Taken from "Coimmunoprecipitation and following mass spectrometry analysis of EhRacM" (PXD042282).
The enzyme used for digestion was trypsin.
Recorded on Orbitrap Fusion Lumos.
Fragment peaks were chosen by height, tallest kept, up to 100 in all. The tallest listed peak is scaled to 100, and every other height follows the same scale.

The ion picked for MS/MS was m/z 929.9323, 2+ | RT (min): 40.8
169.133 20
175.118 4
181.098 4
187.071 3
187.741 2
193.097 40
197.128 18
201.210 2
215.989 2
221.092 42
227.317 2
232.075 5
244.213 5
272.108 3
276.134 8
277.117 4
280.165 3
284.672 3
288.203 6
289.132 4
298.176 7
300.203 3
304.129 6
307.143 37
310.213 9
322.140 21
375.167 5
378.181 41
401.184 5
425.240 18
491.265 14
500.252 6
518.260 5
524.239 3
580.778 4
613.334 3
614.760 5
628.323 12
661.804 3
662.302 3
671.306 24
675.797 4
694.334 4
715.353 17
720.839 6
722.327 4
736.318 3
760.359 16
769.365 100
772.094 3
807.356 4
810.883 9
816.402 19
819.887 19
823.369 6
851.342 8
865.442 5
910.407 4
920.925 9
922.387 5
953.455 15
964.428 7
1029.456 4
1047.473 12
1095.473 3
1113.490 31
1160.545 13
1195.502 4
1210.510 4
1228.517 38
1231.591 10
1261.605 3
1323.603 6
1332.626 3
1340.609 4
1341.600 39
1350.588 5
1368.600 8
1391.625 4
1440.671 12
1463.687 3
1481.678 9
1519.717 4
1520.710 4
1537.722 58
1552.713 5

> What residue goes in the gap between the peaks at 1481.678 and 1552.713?
They sit 71.035 apart, and that matches alanine (A) (residue mass 71.037).

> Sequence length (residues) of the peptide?
The peptide is 16 residues long.

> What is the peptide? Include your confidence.
GYTPVLDC(+57.02)HTSHIAC(+57.02)K (confident)

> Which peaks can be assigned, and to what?
307.143 = y2 +C(+57.02)K | 378.181 = y3 +A | 491.265 = y4 +I | 628.323 = y5 +H | 715.353 = y6 +S | 816.402 = y7 +T | 953.455 = y8 +H | 1113.490 = y9 +C(+57.02) | 1228.517 = y10 +D | 614.760 = y10^2 | 1341.600 = y11 +L | 671.306 = y11^2 | 1440.671 = y12 +V | 720.839 = y12^2 | 1537.722 = y13 +P | 769.365 = y13^2 | 819.887 = y14^2 +T | 221.092 = b2 +GY | 322.140 = b3 +T | 518.260 = b5 +PV | 1368.600 = b12 | 1481.678 = b13 +I | 1552.713 = b14 +A | 289.132 = y2-H2O | 1095.473 = y9-H2O | 1210.510 = y10-H2O | 1323.603 = y11-H2O | 662.302 = y11-H2O^2 | 1519.717 = y13-H2O | 1520.710 = y13-NH3 | 760.359 = y13-H2O^2 | 810.883 = y14-H2O^2 | 304.129 = b3-H2O | 401.184 = b4-H2O | 500.252 = b5-H2O | 613.334 = b6-H2O | 1350.588 = b12-H2O | 675.797 = b12-H2O^2 | 193.097 = a2 | 1340.609 = a12 | 920.925 = p-H2O^2 | 169.133 = internal PV-CO | 197.128 = internal PV | 232.075 = internal AC(+57.02) | 280.165 = internal TPV-H2O | 298.176 = internal TPV | 310.213 = internal PVL | 425.240 = internal PVLD | 722.327 = internal PVLDC(+57.02)H

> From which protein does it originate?
Elongation factor 1-alpha (EHI_011210, P31018), residues 342 to 357; the same sequence is also encoded elsewhere (other genes: 1).

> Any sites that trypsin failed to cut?
None.

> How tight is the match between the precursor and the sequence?
Compared with the calculated m/z (929.9324), the error amounts to -0.1 ppm.

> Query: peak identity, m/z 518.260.
The signal at m/z 518.260 corresponds to b5, namely the first 5 residues (GYTPV), charge 1+.